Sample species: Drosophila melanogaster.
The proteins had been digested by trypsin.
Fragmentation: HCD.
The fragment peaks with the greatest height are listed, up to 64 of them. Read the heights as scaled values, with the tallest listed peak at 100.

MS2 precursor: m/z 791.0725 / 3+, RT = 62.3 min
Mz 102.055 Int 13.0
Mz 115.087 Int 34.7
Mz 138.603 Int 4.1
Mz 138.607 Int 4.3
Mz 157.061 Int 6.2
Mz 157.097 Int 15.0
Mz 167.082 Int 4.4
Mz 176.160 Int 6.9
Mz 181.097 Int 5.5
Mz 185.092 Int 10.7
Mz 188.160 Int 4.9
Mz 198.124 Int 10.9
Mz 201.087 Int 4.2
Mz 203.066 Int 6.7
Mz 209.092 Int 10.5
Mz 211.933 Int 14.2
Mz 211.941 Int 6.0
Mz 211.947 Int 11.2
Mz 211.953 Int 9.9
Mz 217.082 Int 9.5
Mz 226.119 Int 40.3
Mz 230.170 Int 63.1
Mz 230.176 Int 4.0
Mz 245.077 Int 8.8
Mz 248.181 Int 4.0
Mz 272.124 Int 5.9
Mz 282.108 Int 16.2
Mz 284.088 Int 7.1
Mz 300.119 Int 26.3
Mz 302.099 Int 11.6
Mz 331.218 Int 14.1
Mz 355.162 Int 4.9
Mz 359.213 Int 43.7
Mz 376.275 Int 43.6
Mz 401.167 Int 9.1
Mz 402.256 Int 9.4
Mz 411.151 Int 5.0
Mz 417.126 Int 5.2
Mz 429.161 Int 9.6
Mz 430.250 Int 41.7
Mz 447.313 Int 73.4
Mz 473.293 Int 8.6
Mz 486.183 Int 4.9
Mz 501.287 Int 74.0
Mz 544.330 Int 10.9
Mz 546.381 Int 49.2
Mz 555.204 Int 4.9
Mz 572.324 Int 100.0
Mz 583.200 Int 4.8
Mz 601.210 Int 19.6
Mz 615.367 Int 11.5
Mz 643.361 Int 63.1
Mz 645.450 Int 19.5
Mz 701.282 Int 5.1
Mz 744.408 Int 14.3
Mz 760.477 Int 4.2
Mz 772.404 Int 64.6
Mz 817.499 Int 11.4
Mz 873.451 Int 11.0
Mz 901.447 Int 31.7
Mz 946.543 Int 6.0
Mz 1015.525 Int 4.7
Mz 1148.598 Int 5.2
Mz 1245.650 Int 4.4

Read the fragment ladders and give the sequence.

The precursor, m/z 791.0725 with charge state 3+, has neutral mass 2370.196 Da.

y series read C-terminus first; origin at water plus a proton (19.018):
y1 376.275: +357.257 = K(+229.16)
y2 447.313: +71.038 = A
y3 546.381: +99.068 = V
y4 645.450: +99.069 = V
y5 760.477: +115.027 = D
y6 817.499: +57.022 = G
y7 946.543: +129.044 = E
y9 1148.598: +202.055 = maybe D + S; order not shown
y10 1245.650: +97.052 = P
Remaining mass between the last y ion and MH+: 1125.55 = residues left unassigned

b series, N-terminal end first, starting from the mass of a proton (1.007):
b1 359.213: +358.206 = E with the terminal +229.16
b2 430.250: +71.037 = A
b3 501.287: +71.037 = A
b4 572.324: +71.037 = A
b5 643.361: +71.037 = A
b6 772.404: +129.043 = E
b7 901.447: +129.043 = E

From b 901.447, y 1245.650 and the neutral mass: 225.11 = maybe P + Q; order not shown

Result: [+229.1629]-EAAAAEE[225.11]P[202.055]EGDVVAK[+229.1629], incomplete where a mass is shown.

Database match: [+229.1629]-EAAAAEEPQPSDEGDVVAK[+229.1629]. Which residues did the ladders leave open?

PQ weighs 225.111, for the gap of 225.11.
SD weighs 202.059, for the gap of 202.055.
The peptide's calculated mass is 2370.196 Da.

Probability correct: 0.99
Fragment assignments:
y1: 376.28
y2: 447.31
y3: 546.38
y4: 645.45
y5: 760.48
y6: 817.50
y7: 946.54
y9: 1148.60
y10: 1245.65
b1: 359.21
b2: 430.25
b3: 501.29
b4: 572.32
b5: 643.36
b6: 772.40
b7: 901.45
a1: 331.22
a2: 402.26
a3: 473.29
a4: 544.33
a5: 615.37
a6: 744.41
a7: 873.45
internal PS-CO: 157.10
internal PS-H2O: 167.08
internal PS: 185.09
internal PQ-CO: 198.12
internal AE: 201.09
internal SD: 203.07
internal DE-CO: 217.08
internal PQ: 226.12
internal DE: 245.08
internal AAE: 272.12
internal PSD-H2O: 282.11
internal DEG-H2O: 284.09
internal PSD: 300.12
internal DEG: 302.10
internal EPQ: 355.16
internal AAEE: 401.17
internal DEGD: 417.13
internal PSDE: 429.16
internal PSDEG: 486.18
internal PSDEGD: 601.21
imm(E): 102.06
whole tag: 230.17